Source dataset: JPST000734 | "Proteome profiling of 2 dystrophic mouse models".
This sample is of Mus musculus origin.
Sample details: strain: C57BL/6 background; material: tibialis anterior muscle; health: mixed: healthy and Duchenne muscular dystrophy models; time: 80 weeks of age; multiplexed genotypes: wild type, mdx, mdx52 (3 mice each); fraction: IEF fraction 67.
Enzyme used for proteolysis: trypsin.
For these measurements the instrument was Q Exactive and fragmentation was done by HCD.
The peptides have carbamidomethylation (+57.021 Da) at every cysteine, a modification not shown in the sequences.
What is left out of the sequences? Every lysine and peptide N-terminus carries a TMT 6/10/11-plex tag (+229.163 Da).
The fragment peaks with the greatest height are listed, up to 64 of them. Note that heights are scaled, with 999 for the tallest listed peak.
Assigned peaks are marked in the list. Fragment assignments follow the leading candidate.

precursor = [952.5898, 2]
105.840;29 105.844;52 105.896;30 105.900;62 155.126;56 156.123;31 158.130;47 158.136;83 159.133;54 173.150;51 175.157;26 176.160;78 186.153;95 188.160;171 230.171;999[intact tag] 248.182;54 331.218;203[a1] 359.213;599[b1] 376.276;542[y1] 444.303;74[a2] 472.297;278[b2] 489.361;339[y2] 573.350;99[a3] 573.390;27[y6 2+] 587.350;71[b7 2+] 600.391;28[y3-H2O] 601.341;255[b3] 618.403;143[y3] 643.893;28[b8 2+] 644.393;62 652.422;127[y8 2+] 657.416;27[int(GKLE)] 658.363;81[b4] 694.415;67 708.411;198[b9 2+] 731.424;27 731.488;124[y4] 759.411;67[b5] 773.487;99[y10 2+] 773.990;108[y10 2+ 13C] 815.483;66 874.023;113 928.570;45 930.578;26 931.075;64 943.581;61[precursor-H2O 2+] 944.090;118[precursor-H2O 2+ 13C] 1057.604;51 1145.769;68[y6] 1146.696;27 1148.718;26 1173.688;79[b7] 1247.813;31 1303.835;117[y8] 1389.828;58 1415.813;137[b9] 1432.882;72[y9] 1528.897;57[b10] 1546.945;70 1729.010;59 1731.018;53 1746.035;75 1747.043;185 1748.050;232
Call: ELEGTGKLEIK, secure
PTMs: only the fixed ones
Molecular formula: C77[13C]12H153N16[15N]3O25
Calculated monoisotopic mass: 1903.1599 Da
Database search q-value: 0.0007
Protein: Titin (Ttn, A2ASS6)
Residues: 23290-23300
Species: Mus musculus
Observed mass: 1903.165 Da
Order taken from the database: G6-K7